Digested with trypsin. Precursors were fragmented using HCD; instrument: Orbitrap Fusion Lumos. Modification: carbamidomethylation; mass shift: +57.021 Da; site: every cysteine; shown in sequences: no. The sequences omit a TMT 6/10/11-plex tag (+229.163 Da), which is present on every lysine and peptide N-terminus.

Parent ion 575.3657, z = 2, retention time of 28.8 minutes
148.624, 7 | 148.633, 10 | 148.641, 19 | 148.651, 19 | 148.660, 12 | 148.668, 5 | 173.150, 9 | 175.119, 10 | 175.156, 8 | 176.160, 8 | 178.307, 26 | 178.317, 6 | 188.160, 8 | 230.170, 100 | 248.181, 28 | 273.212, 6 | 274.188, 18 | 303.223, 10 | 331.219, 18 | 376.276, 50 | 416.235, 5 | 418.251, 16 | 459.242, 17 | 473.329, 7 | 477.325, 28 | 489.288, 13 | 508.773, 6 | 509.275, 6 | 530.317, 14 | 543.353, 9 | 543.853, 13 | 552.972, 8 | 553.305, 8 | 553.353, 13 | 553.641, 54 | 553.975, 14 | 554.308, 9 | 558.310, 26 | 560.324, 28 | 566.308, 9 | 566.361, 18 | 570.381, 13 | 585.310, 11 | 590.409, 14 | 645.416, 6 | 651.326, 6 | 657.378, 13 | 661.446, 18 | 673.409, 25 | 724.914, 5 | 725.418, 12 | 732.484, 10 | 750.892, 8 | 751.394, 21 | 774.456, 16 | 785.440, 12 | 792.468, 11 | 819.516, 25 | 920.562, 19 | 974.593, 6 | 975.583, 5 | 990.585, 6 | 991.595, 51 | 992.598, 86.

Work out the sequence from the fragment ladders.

The precursor ion at m/z 575.3657 carries charge 2+, so its neutral mass is 1148.717 Da.

y ions in order from the C-terminus, measured from water plus a proton (19.018):
y1 376.276: +357.258 = K(+229.16)
y2 477.325: +101.049 = T
y3 590.409: +113.084 = L/I
y4 661.446: +71.037 = A
y5 732.484: +71.038 = A
y6 819.516: +87.032 = S
Whole peptide (MH+) minus the last y ion: 330.21 = T with the terminal +229.16

For the b series, read from the N-terminus and start from a proton (1.007):
b1 331.219: +330.212 = T with the terminal +229.16
b2 418.251: +87.032 = S
b3 489.288: +71.037 = A
b4 560.324: +71.036 = A
b5 673.409: +113.085 = L/I
b6 774.456: +101.047 = T
What is left from the last b ion to MH+ less water: 357.26 = K(+229.16)

For the matched peptide, TSAALTK, the calculated mass is 1148.717 Da. The steps do not tell L from I, so the letters chosen there are not shown by the ladders.

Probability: 99%
What each peak is:
mz,ion
376.276,y1
477.325,y2
590.409,y3
661.446,y4
732.484,y5
819.516,y6
331.219,b1
418.251,b2
489.288,b3
560.324,b4
673.409,b5
774.456,b6
303.223,a1
645.416,a5
566.361,p-H2O²⁺
230.170,cleaved tag